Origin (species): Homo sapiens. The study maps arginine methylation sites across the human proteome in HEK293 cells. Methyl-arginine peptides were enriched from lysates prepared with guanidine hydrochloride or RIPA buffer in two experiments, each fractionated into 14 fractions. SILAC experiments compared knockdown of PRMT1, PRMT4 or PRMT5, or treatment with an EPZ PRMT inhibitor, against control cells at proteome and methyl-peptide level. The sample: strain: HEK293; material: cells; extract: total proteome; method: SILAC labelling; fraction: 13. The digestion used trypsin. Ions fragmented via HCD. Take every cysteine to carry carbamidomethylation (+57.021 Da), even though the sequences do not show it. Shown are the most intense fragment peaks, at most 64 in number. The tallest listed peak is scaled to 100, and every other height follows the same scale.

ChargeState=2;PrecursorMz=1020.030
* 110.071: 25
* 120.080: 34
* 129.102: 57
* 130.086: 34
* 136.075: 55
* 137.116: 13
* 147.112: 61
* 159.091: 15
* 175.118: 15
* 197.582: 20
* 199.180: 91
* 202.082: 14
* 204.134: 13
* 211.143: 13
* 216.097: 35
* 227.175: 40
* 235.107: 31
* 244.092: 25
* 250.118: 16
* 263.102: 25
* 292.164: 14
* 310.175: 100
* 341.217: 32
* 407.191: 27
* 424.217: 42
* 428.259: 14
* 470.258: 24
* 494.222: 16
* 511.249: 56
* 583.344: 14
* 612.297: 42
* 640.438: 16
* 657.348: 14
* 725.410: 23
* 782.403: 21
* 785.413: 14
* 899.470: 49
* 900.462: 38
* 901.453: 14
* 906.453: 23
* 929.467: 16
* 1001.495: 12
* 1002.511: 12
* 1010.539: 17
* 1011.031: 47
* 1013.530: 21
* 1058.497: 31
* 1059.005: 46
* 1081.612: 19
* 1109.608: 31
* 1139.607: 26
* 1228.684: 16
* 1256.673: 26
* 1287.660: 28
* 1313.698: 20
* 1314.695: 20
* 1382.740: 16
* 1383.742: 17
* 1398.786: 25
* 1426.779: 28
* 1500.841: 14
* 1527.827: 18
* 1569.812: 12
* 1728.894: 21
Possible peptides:
#1 LINEWSRPIFGLTSNYK isolated at M+1: 0.90
Modifications: none | Chemical formula: C95H144N24O26 | Backbone bonds with an ion: 13 of 16 | Neutral mass: 2038.045 Da (M+1 peak)
Ions assigned: y1 at 147.112; y2 at 310.175; y3 at 424.217; y4 at 511.249; y5 at 612.297; y7 at 782.403; y8 at 929.467; y10 at 1139.607; y12 at 1382.740; y15²⁺ at 906.453; b2 at 227.175; b3 at 341.217; b4 at 470.258; b7 at 899.470; b9 at 1109.608; b10 at 1256.673; b11 at 1313.698; b11²⁺ at 657.348; b12 at 1426.779; b13 at 1527.827; b15 at 1728.894; y1-H2O at 129.102; y1-NH3 at 130.086; y2-H2O at 292.164; y3-NH3 at 407.191; y4-NH3 at 494.222; a2 at 199.180; a9 at 1081.612; a10 at 1228.684; a12 at 1398.786; prec-H2O²⁺ at 1010.539; prec-NH3²⁺ at 1011.031; int(SN) at 202.082; int(PI) at 211.143; int(NE-CO) at 216.097; int(NE) at 244.092; F immonium at 120.080; Y immonium at 136.075; W immonium at 159.091; b11 isotope at 1314.695; y12 isotope at 1383.742